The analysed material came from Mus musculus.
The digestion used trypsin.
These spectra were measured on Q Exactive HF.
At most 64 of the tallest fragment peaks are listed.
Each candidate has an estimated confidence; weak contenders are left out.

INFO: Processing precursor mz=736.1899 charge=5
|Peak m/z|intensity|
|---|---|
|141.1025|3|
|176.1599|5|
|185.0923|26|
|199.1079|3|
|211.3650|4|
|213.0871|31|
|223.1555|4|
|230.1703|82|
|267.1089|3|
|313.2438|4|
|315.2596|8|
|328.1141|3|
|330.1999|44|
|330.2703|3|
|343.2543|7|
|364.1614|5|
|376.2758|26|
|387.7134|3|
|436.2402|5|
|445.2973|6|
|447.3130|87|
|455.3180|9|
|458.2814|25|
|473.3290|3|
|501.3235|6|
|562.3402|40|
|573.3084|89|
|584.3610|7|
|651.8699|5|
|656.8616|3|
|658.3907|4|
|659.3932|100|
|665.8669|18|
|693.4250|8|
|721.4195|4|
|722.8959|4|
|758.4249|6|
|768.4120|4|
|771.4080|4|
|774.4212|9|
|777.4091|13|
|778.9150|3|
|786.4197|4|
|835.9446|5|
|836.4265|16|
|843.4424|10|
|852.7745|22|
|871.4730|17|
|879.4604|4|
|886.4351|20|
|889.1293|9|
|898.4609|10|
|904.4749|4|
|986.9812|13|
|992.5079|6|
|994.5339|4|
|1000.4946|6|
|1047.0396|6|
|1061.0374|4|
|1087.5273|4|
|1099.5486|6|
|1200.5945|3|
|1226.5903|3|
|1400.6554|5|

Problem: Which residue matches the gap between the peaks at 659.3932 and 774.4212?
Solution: The spacing of 115.0280 matches aspartate (D), whose residue mass is 115.0269.

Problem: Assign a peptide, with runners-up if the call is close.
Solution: (+229.16)-IDDPTDSK(+229.16)PEDWDK(+229.16)PEHIPDPDAK(+229.16)
Confidence: 0.99
Also possible: nothing close

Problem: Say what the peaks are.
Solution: 185.0923 -> DP-CO internal | 199.1079 -> PT internal | 213.0871 -> DP internal | 230.1703 -> whole tag | 267.1089 -> EH internal | 315.2596 -> a1 | 328.1141 -> DDP internal | 330.1999 -> y4(2+) | 343.2543 -> b1 | 364.1614 -> PEH internal | 376.2758 -> y1 | 387.7134 -> y5(2+) | 436.2402 -> y6(2+) | 445.2973 -> SK(+229.16) internal | 447.3130 -> y2 | 455.3180 -> K(+229.16)P internal | 458.2814 -> b2 | 562.3402 -> y3 | 573.3084 -> b3 | 584.3610 -> K(+229.16)PE internal | 656.8616 -> b8-H2O(2+) | 659.3932 -> y4 | 665.8669 -> b8(2+) | 721.4195 -> K(+229.16)PEH internal | 758.4249 -> PTDSK(+229.16) internal | 771.4080 -> b5 | 774.4212 -> y5 | 777.4091 -> b14(3+) | 778.9150 -> b10(2+) | 836.4265 -> b11(2+) | 852.7745 -> b16(3+) | 871.4730 -> y6 | 886.4351 -> b6 | 898.4609 -> b17(3+) | 986.9812 -> b13(2+) | 994.5339 -> y13-H2O(2+) | 1000.4946 -> PEDWDK(+229.16) internal

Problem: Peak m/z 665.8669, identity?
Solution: What appears at m/z 665.8669 is b8(2+), namely the first 8 residues (IDDPTDSK), charge 2+.

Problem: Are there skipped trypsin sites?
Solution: The peptide contains none.